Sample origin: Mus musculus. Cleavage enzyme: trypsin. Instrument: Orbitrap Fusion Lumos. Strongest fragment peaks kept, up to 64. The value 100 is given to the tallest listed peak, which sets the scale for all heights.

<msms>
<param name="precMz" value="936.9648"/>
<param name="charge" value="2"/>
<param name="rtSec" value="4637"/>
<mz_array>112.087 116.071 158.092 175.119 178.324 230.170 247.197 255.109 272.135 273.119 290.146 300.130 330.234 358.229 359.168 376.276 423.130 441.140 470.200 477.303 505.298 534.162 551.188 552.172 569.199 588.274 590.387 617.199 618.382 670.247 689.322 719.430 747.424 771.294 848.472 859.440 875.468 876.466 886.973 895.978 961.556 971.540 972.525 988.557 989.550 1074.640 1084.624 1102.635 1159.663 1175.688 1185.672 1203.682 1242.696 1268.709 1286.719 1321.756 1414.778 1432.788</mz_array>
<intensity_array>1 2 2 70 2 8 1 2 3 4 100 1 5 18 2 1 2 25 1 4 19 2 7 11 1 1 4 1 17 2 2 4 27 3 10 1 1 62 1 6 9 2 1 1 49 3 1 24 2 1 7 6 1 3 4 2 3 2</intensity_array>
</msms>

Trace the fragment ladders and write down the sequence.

Charge 2+ and m/z 936.9648 put the neutral mass of the precursor at 1871.915 Da.

We read the y series from the C-terminus, starting from water plus a proton (19.018):
y1 175.119: +156.101 = R
y2 290.146: +115.027 = D
y3 441.140: +150.994 = C(+47.98)
y4 569.199: +128.059 = Q
y5 670.247: +101.048 = T
y6 771.294: +101.047 = T
Step from the final y ion to the whole peptide (MH+): 1101.63 = a gap, left open

b ladder from the N-terminus, baseline proton = 1.007:
b1 358.229: +357.222 = Q with the terminal +229.16
b2 505.298: +147.069 = F
b3 618.382: +113.084 = L/I
b4 747.424: +129.042 = E
b5 876.466: +129.042 = E
b6 989.550: +113.084 = L/I
b7 1102.635: +113.085 = L/I
b8 1203.682: +101.047 = T
b10 1432.788: +229.106 = a gap that could be Q + T
The gap from the last b ion to the whole peptide (MH+, less water) is 422.12, which corresponds to a gap, left open

The assignment is [+229.1629]-QFLEELLTTQC[+47.9847]DR, and calculation gives its mass as 1871.914 Da. Caveat: nothing in these steps tells L from I.

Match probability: 0.90
Fragment matches: 112.087 R-NH3 immonium; 158.092 y1-NH3; 175.119 y1; 230.170 tag ion; 272.135 y2-H2O; 273.119 y2-NH3; 290.146 y2; 330.234 a1; 358.229 b1; 423.130 y3-H2O; 441.140 y3; 477.303 a2; 505.298 b2; 551.188 y4-H2O; 552.172 y4-NH3; 569.199 y4; 590.387 a3; 618.382 b3; 670.247 y5; 719.430 a4; 747.424 b4; 771.294 y6; 848.472 a5; 859.440 b5-NH3; 876.466 b5; 961.556 a6; 971.540 b6-H2O; 972.525 b6-NH3; 989.550 b6; 1074.640 a7; 1084.624 b7-H2O; 1102.635 b7; 1175.688 a8; 1185.672 b8-H2O; 1203.682 b8; 1286.719 b9-H2O; 1414.778 b10-H2O; 1432.788 b10